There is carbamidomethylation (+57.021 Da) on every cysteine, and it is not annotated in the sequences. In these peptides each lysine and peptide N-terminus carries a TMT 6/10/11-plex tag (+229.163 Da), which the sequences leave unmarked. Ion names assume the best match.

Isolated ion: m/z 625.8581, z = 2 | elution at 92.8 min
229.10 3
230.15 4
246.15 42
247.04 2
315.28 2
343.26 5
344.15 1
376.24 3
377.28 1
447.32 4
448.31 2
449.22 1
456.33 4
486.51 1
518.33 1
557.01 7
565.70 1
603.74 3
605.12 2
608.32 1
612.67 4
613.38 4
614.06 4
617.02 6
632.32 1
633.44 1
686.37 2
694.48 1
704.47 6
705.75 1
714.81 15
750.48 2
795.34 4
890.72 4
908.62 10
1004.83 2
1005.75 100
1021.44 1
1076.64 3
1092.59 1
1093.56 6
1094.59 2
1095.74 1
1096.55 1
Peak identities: 229.10 y2-17; 246.15 y2; 315.28 a1; 343.26 b1; 456.33 b2; 617.02 prec-18(2+); 704.47 b4; 795.34 y6; 890.72 b5; 908.62 y7; 1005.75 b6; 1076.64 b7
Call: ILTFWDAR
P(correct): 99%
Other candidates: none
Mods: only the fixed ones | Theoretical neutral mass: 1249.7022 Da | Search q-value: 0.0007 | Termini: one end was not made by the enzyme | Stretches of unproven order: T3-F4

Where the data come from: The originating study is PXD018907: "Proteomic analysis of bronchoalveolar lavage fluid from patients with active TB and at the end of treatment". Species: Homo sapiens. The sample: material: bronchoalveolar lavage fluid supernatant; mixed groups: active TB pretreatment and end of treatment in one TMT set; extract: albumin and IgG depleted, C18 StageTip fractionated peptides; fraction: fraction 8. Proteolysis was carried out with trypsin. Mass spectrometer Orbitrap Fusion Lumos, fragmentation CID. Fragments were measured at unit resolution, so match them within 0.5 m/z.